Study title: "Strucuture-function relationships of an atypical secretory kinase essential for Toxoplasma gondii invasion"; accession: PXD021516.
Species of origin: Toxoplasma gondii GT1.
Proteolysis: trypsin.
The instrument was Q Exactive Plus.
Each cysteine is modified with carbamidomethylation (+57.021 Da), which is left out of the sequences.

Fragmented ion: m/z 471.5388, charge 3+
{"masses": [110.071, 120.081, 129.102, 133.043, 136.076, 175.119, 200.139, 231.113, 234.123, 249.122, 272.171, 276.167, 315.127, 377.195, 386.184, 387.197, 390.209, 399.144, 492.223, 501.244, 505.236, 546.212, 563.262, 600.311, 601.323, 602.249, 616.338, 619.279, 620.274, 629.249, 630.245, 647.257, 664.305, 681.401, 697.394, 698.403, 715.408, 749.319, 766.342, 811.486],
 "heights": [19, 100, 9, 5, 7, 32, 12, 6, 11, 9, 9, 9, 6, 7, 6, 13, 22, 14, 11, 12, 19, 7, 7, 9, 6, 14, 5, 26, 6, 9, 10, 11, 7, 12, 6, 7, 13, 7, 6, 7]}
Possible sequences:
#1 CTHFTFNDNTR - high
Modifications: only the fixed ones
Elemental formula: C59H85N19O20S
Share of listed intensity explained: 64%
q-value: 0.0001
Protein's organism: Toxoplasma gondii
Precursor neutral mass: 1411.595 Da
Annotated peaks: 110.071 [immonium H]; 120.081 [immonium F]; 133.043 [a1]; 175.119 [y1]; 231.113 [int. FT-H2O]; 249.122 [int. FT]; 276.167 [y2]; 315.127 [b5-H2O++]; 386.184 [int. THF]; 390.209 [y3]; 399.144 [b3]; 505.236 [y4]; 546.212 [b4]; 602.249 [y5-NH3]; 619.279 [y5]; 629.249 [b5-H2O]; 647.257 [b5]; 749.319 [y6-NH3]; 766.342 [y6]